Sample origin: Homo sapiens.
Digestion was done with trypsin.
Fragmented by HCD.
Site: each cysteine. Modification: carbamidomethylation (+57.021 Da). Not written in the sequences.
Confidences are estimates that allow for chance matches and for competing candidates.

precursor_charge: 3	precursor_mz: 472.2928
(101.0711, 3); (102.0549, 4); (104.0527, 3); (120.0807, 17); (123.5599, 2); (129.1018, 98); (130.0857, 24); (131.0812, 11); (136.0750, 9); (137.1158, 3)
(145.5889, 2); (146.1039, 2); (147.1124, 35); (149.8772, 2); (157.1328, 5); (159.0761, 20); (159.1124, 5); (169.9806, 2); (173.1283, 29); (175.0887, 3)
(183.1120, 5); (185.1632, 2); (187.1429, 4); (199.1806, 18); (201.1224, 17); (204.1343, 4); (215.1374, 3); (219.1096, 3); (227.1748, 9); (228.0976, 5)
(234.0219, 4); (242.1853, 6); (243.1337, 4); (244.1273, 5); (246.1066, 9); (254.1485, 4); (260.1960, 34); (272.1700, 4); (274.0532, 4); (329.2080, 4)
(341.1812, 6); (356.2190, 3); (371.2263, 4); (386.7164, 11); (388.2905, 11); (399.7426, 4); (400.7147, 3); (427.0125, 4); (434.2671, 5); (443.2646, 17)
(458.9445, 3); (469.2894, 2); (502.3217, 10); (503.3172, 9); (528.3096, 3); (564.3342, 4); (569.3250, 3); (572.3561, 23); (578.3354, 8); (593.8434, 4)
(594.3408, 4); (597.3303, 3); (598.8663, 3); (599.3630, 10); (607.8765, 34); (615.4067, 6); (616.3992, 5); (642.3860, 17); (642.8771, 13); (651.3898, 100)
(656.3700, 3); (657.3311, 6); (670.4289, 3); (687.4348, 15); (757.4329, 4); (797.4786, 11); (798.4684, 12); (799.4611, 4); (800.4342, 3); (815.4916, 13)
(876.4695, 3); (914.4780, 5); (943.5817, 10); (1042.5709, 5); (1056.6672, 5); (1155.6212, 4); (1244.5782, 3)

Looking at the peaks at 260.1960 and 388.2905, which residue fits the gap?
The distance between the peaks is 128.0945, which fits the residue mass of lysine (K), 128.0950.

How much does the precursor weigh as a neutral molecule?
The m/z less the proton mass (1.00728), all multiplied by 3, is 1413.857 Da.

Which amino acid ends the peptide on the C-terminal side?
Lysine, symbol K.

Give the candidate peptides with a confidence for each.
ISASLKQALDKLK, 0.99

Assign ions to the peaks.
* 651.3898 = y12++
* 129.1018 = y1-H2O
* 147.1124 = y1
* 260.1960 = y2
* 607.8765 = y11++
* 173.1283 = a2
* 130.0857 = y1-NH3
* 572.3561 = y10++
* 159.0761 = int(SA)
* 642.3860 = y12-H2O++
* 201.1224 = b2
* 687.4348 = y6
* 642.8771 = y12-NH3++
* 815.4916 = y7
* 798.4684 = y7-NH3
* 797.4786 = y7-H2O
* 388.2905 = y3
* 131.0812 = int(SA-CO)
* 943.5817 = y8
* 599.3630 = y11-NH3++
* 503.3172 = y4
* 246.1066 = int(SAS)
* 578.3354 = b11++
* 242.1853 = y2-H2O
* 341.1812 = b4-H2O
* 183.1120 = b2-H2O
* 228.0976 = int(SAS-H2O)
* 1056.6672 = y9
* 616.3992 = y5
* 244.1273 = int(DK)
* 799.4611 = b8
* 254.1485 = b3-H2O
* 399.7426 = y7-NH3++
* 569.3250 = b11-H2O++
* 598.8663 = y11-H2O++
* 101.0711 = imm Q

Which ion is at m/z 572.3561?
Peak m/z 572.3561 -> y10++: the last 10 residues (SLKQALDKLK), charge 2+.

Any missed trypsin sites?
Missed sites: 2, after K6 and K11.

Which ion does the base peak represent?
m/z 651.3898 is due to y12++, that is, the last 12 residues (SASLKQALDKLK), charge 2+.